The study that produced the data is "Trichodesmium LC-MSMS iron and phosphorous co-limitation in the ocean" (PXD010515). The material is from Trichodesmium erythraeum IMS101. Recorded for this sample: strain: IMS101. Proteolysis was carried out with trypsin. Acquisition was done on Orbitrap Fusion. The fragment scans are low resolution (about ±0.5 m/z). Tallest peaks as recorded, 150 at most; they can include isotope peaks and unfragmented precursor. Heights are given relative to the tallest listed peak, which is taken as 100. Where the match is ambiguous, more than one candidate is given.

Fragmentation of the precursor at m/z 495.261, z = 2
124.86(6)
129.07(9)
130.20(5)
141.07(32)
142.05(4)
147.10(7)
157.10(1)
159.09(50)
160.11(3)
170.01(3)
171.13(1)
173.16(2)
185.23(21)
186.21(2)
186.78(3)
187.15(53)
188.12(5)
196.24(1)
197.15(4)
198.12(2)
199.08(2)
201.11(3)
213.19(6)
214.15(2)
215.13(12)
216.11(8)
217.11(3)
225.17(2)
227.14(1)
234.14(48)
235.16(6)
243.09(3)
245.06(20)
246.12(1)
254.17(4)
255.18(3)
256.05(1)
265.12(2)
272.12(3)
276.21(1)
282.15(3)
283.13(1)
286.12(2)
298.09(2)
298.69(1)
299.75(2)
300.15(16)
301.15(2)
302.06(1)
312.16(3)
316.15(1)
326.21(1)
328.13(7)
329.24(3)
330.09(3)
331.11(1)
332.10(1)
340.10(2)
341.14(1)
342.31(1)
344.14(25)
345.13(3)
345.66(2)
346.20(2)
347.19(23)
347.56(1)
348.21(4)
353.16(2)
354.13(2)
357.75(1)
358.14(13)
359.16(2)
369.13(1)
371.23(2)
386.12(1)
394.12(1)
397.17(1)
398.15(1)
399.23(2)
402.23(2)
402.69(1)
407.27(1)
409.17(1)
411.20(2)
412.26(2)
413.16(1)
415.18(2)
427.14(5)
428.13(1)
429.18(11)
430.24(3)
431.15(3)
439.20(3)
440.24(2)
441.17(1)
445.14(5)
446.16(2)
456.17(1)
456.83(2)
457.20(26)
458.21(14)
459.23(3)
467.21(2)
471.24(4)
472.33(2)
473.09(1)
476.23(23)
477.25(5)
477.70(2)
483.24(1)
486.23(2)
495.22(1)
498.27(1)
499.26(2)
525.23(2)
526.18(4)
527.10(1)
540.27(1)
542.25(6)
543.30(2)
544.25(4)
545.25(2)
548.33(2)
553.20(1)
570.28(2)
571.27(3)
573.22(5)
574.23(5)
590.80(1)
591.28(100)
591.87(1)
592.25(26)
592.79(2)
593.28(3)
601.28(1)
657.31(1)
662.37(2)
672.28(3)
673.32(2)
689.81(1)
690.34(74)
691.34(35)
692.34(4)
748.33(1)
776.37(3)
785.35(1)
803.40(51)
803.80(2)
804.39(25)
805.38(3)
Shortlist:
1) GELVDEISK - confident
PTMs: none
Chemical formula: C42H72N10O17
Measured neutral mass: 988.507 Da
Annotated peaks: y1-H2O at 129.07, y1 at 147.10, a2 at 159.09, b2 at 187.15, y2 at 234.14, a3 at 272.12, b3-H2O at 282.15, b3 at 300.15, y3 at 347.19, y4 at 476.23, y4 M+1 at 477.25, y5-H2O at 573.22, y5 at 591.28, y6 at 690.34, y6 M+1 at 691.34, y7 at 803.40